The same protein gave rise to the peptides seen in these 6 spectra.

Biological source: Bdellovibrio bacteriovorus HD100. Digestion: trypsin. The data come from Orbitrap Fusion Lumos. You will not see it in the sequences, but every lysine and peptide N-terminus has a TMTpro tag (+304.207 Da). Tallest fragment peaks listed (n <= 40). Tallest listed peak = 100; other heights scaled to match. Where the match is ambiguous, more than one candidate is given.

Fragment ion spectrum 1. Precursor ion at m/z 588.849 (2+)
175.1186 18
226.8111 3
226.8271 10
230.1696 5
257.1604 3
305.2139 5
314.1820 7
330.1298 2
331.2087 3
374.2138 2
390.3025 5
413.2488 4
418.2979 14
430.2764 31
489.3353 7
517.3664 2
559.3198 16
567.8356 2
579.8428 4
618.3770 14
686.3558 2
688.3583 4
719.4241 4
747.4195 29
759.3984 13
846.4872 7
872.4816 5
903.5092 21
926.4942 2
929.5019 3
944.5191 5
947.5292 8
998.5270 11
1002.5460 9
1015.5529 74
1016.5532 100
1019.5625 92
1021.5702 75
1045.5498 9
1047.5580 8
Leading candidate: LAEEVGVR
Confidence: 0.99
Fragment assignments:
| m/z | ion |
|---|---|
| 175.1186 | y_1+ |
| 331.2087 | y_3+ |
| 430.2764 | y_4+ |
| 559.3198 | y_5+ |
| 688.3583 | y_6+ |
| 759.3984 | y_7+ |
| 418.2979 | b_1+ |
| 489.3353 | b_2+ |
| 618.3770 | b_3+ |
| 747.4195 | b_4+ |
| 846.4872 | b_5+ |
| 903.5092 | b_6+ |
| 257.1604 | y_2-NH3+ |
| 314.1820 | y_3-NH3+ |
| 413.2488 | y_4-NH3+ |
| 390.3025 | a_1+ |
| 719.4241 | a_4+ |
| 579.8428 | precursor-H2O++ |
| 330.1298 | int. AEE |
| 305.2139 | intact tag |

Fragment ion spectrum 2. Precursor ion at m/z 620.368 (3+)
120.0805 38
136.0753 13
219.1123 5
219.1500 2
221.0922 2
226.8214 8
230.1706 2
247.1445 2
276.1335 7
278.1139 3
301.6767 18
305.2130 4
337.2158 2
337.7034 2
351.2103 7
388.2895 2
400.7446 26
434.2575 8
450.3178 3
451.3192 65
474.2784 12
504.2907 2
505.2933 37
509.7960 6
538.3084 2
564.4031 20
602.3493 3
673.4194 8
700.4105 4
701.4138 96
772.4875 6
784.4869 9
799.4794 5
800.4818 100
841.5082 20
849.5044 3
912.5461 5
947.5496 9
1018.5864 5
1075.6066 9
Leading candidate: EAPVVFAGYGIK
Confidence: 0.99
Fragment assignments:
| m/z | ion |
|---|---|
| 451.3192 | y_1+ |
| 564.4031 | y_2+ |
| 784.4869 | y_4+ |
| 841.5082 | y_5+ |
| 912.5461 | y_6+ |
| 434.2575 | b_1+ |
| 505.2933 | b_2+ |
| 602.3493 | b_3+ |
| 701.4138 | b_4+ |
| 800.4818 | b_5+ |
| 947.5496 | b_6+ |
| 1018.5864 | b_7+ |
| 1075.6066 | b_8+ |
| 673.4194 | a_4+ |
| 772.4875 | a_5+ |
| 219.1123 | int. FA |
| 219.1500 | int. VF-CO |
| 221.0922 | int. GY |
| 247.1445 | int. VF |
| 276.1335 | int. FAG |
| 278.1139 | int. GYG |
| 120.0805 | imm(F) |
| 136.0753 | imm(Y) |
| 305.2130 | intact tag |

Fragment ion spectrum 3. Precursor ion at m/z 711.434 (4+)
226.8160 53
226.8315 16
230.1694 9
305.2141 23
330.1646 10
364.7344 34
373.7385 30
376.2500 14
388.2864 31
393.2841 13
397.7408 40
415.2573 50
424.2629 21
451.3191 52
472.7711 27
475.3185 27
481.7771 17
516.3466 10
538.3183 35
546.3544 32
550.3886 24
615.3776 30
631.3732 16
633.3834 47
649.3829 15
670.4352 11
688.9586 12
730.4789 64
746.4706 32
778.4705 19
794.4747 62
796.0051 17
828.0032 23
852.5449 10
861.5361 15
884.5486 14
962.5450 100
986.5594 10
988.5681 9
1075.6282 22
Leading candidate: AVASLTDLLVDTKLPM[Oxidation]VK
Confidence: 0.99
Fragment assignments:
| m/z | ion |
|---|---|
| 451.3191 | y_1+ |
| 550.3886 | y_2+ |
| 794.4747 | y_4+ |
| 397.7408 | y_4++ |
| 670.4352 | y_6++ |
| 778.4705 | y_8++ |
| 828.0032 | y_9++ |
| 884.5486 | y_10++ |
| 376.2500 | b_1+ |
| 475.3185 | b_2+ |
| 546.3544 | b_3+ |
| 633.3834 | b_4+ |
| 746.4706 | b_5+ |
| 962.5450 | b_7+ |
| 1075.6282 | b_8+ |
| 730.4789 | y_4-CH4SO+ |
| 796.0051 | y_9-CH4SO++ |
| 852.5449 | y_10-CH4SO++ |
| 615.3776 | b_4-H2O+ |
| 330.1646 | int. LTD |
| 631.3732 | int. DTK-H2O |
| 649.3829 | int. DTK |
| 305.2141 | intact tag |

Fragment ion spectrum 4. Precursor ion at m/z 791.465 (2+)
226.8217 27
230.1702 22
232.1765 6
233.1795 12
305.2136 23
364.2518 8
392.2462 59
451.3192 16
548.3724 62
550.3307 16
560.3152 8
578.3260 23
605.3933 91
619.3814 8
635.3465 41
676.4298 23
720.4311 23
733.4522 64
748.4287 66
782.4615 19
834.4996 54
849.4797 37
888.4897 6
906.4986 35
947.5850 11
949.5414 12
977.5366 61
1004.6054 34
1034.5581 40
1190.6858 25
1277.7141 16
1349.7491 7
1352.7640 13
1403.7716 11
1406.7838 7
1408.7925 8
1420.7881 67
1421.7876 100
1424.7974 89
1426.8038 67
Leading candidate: SWGLTGAGPK
Confidence: 0.99
Fragment assignments:
| m/z | ion |
|---|---|
| 451.3192 | y_1+ |
| 548.3724 | y_2+ |
| 605.3933 | y_3+ |
| 676.4298 | y_4+ |
| 733.4522 | y_5+ |
| 834.4996 | y_6+ |
| 947.5850 | y_7+ |
| 1004.6054 | y_8+ |
| 1190.6858 | y_9+ |
| 392.2462 | b_1+ |
| 578.3260 | b_2+ |
| 635.3465 | b_3+ |
| 748.4287 | b_4+ |
| 849.4797 | b_5+ |
| 906.4986 | b_6+ |
| 977.5366 | b_7+ |
| 1034.5581 | b_8+ |
| 560.3152 | b_2-H2O+ |
| 888.4897 | b_6-H2O+ |
| 364.2518 | a_1+ |
| 550.3307 | a_2+ |
| 720.4311 | a_4+ |
| 949.5414 | a_7+ |
| 782.4615 | precursor-H2O++ |
| 305.2136 | intact tag |

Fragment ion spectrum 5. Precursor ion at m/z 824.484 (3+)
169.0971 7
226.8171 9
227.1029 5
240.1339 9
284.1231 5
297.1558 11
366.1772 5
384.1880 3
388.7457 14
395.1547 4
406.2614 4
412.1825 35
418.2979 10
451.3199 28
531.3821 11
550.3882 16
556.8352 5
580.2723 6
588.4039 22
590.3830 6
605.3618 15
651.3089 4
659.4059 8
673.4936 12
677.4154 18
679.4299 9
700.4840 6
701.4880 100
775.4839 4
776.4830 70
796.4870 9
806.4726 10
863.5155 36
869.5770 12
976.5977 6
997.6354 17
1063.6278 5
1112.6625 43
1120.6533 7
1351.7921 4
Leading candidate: LLGLPAQDPAAGSLSPEVK
Confidence: 0.99
Fragment assignments:
| m/z | ion |
|---|---|
| 451.3199 | y_1+ |
| 550.3882 | y_2+ |
| 679.4299 | y_3+ |
| 776.4830 | y_4+ |
| 388.7457 | y_4++ |
| 863.5155 | y_5+ |
| 976.5977 | y_6+ |
| 1063.6278 | y_7+ |
| 1120.6533 | y_8+ |
| 418.2979 | b_1+ |
| 531.3821 | b_2+ |
| 588.4039 | b_3+ |
| 701.4880 | b_4+ |
| 869.5770 | b_6+ |
| 997.6354 | b_7+ |
| 1112.6625 | b_8+ |
| 1351.7921 | b_11+ |
| 673.4936 | a_4+ |
| 169.0971 | int. PA |
| 227.1029 | int. PE |
| 240.1339 | int. PAA |
| 284.1231 | int. DPA |
| 297.1558 | int. PAQ |
| 384.1880 | int. PAAGS |
| 412.1825 | int. PAQD |
| 580.2723 | int. PAQDPA |

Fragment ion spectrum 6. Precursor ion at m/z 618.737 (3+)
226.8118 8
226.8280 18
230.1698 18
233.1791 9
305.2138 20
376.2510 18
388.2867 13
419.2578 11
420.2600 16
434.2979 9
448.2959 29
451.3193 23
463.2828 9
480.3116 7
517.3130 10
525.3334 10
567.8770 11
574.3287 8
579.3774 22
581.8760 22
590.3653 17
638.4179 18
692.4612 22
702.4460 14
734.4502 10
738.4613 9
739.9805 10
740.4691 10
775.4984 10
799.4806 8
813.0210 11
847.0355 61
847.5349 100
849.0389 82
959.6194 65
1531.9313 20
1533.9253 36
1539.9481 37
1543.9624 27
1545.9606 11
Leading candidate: ASKPGLLQK
Confidence: 0.99
Fragment assignments:
| m/z | ion |
|---|---|
| 451.3193 | y_1+ |
| 579.3774 | y_2+ |
| 692.4612 | y_3+ |
| 959.6194 | y_6+ |
| 480.3116 | y_6++ |
| 739.9805 | y_8++ |
| 376.2510 | b_1+ |
| 463.2828 | b_2+ |
| 448.2959 | b_3++ |
| 525.3334 | b_5++ |
| 581.8760 | b_6++ |
| 638.4179 | b_7++ |
| 702.4460 | b_8++ |
| 305.2138 | intact tag |

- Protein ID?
  Component of the Tol biopolymer transport system (Bd2053, Q6MLF8).

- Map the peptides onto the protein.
  LLGLPAQDPAAGSLSPEVK (377-395), SWGLTGAGPK (434-443), EAPVVFAGYGIK (493-504), ASKPGLLQK (720-728), LAEEVGVR (787-794), AVASLTDLLVDTKLPMVK (853-870).

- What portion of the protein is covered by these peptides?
  8%, that is 76 of 974 residues.